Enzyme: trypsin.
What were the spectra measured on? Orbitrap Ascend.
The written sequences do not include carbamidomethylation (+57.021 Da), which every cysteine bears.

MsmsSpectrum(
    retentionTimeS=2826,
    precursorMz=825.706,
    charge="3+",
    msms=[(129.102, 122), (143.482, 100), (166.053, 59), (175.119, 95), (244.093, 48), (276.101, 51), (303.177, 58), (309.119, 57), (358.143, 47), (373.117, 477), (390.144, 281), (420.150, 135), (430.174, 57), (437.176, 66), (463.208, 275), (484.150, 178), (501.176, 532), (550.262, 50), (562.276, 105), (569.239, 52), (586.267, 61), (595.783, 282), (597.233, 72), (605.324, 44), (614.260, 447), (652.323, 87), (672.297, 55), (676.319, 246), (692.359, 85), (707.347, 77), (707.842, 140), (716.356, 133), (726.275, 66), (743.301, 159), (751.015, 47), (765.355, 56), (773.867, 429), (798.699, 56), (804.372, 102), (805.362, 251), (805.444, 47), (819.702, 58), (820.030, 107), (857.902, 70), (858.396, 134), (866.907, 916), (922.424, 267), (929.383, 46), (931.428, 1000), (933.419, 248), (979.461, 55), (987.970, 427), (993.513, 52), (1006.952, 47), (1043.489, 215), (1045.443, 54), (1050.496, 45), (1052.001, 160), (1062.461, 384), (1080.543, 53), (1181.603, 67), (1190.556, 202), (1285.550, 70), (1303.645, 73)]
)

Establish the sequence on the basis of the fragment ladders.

Since the precursor at m/z 825.706 has charge 3+, its neutral mass is 2474.096 Da.

y series | from C-terminus | start H2O + H+ (19.018):
y1 175.119: +156.101 = R
y2 303.177: +128.058 = Q
y3 463.208: +160.031 = C(+57.02)
y4 562.276: +99.068 = V
y5 676.319: +114.043 = N
y6 805.362: +129.043 = E
y7 933.419: +128.057 = Q
y8 1062.461: +129.042 = E
y9 1190.556: +128.095 = K
y10 1303.645: +113.089 = L/I
Remainder from the last y ion to MH+: 1171.46 = a stretch that the mass alone does not identify

With a proton (1.007) as the starting point, the b ladder from the N-terminus reads:
b ion 373.117: +372.110 = a stretch that the mass alone does not identify
b ion 501.176: +128.059 = Q
b ion 614.260: +113.084 = L/I
b ion 743.301: +129.041 = E
b ion 929.383: +186.082 = W
b ion 1285.550: +356.167 = a stretch that the mass alone does not identify

Given the precursor mass, the b ion at 929.383 and the y ion at 1303.645 break bonds that are 243.08 apart: a gap consistent with D + Q, or E + N, or G + W

That gives <372.110>QLEW<243.08>LKEQENVCQR; these steps do not settle the rest. L is written for L/I.

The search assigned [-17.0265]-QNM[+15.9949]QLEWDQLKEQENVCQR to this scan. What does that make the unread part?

[-17.0265]-QNM[+15.9949] accounts for the 372.110 gap (calc. 372.110).
DQ accounts for the 243.08 gap (calc. 243.086).
Calculated mass 2474.095 Da; observed 2474.096 Da.

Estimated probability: 99%
Ions assigned:
y1 +R	175.119
y2 +Q	303.177
y3 +C	463.208
y4 +V	562.276
y5 +N	676.319
y6 +E	805.362
y7 +Q	933.419
y8 +E	1062.461
y9 +K	1190.556
y9^2+	595.783
y10 +L	1303.645
y10^2+	652.323
y11^2+ +Q	716.356
y12^2+ +D	773.867
y13^2+ +W	866.907
y14^2+ +E	931.428
y15^2+ +L	987.970
y16^2+ +Q	1052.001
b3 +[-17.0265]-QNM[+15.9949]	373.117
b4 +Q	501.176
b5 +L	614.260
b6 +E	743.301
b7 +W	929.383
b10 +DQL	1285.550
b16^2+	1006.952
y8-17	1045.443
y11-18^2+	707.347
y11-17^2+	707.842
y12-17^2+	765.355
y13-18^2+	857.902
y13-17^2+	858.396
y14-18^2+	922.424
y15-17^2+	979.461
y16-17^2+	1043.489
b3-64	309.119
b4-64	437.176
b4-17	484.150
b5-64	550.262
b5-17	597.233
b6-17	726.275
a5	586.267
p-64^3+	804.372
p-18^3+	819.702
p-17^3+	820.030
int DQ	244.093
int M[+15.9949]Q	276.101
int NM[+15.9949]Q	390.144
int WDQ	430.174